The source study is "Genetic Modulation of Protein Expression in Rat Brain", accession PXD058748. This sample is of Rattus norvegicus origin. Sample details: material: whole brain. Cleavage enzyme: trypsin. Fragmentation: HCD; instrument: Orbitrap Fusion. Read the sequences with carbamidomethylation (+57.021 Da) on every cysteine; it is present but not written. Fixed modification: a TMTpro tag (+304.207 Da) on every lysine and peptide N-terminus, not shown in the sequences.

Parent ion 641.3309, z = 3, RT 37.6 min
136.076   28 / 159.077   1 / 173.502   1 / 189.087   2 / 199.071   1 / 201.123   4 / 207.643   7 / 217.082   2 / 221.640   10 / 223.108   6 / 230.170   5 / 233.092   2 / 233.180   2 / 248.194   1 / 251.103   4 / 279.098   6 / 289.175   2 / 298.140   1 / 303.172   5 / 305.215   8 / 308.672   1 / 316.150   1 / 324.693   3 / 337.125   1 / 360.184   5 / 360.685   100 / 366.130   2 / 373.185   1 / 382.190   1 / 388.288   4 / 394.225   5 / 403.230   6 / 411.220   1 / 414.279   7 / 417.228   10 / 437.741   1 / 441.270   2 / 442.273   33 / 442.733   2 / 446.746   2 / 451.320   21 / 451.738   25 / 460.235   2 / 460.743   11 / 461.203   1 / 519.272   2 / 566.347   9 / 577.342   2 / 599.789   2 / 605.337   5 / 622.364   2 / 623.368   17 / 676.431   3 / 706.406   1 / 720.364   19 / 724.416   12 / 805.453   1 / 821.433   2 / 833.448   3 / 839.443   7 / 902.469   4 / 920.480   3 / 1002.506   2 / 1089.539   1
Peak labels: 451.32 y1 +K, 566.35 y2 +D, 623.37 y3 +G, 724.42 y4 +T, 839.44 y5 +D, 1002.51 y6 +Y, 1089.54 y7 +S, 442.27 b1 +H, 221.64 b1²⁺, 605.34 b2 +Y, 303.17 b2²⁺, 720.36 b3 +D, 360.69 b3²⁺, 833.45 b4 +L, 417.23 b4²⁺, 920.48 b5 +S, 460.74 b5²⁺, 599.79 b7²⁺ +YD, 706.41 y4-H2O, 821.43 y5-H2O, 411.22 y5-H2O²⁺, 902.47 b5-H2O, 451.74 b5-H2O²⁺, 414.28 a1, 577.34 a2, 805.45 a4, 159.08 internal-TG, 189.09 internal-DT-CO, 199.07 internal-DT-H2O, 201.12 internal-LS, 217.08 internal-DT, 223.11 internal-SY-CO, 233.09 internal-SY-H2O, 251.10 internal-SY, 279.10 internal-YD, 298.14 internal-DLS-H2O, 316.15 internal-DLS, 366.13 internal-SYD, 136.08 Y immonium, 305.22 intact tag
Putative IDs:
1) HYDLSYDTGDK	99%
Modifications: only the fixed ones
Formula: C73[13C]14H130N16[15N]4O28
Theoretical neutral mass: 1920.9715 Da
Error: -0.3 ppm
Share of listed intensity explained: 86%
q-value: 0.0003
Protein's organism: Rattus norvegicus
Measured neutral mass: 1920.971 Da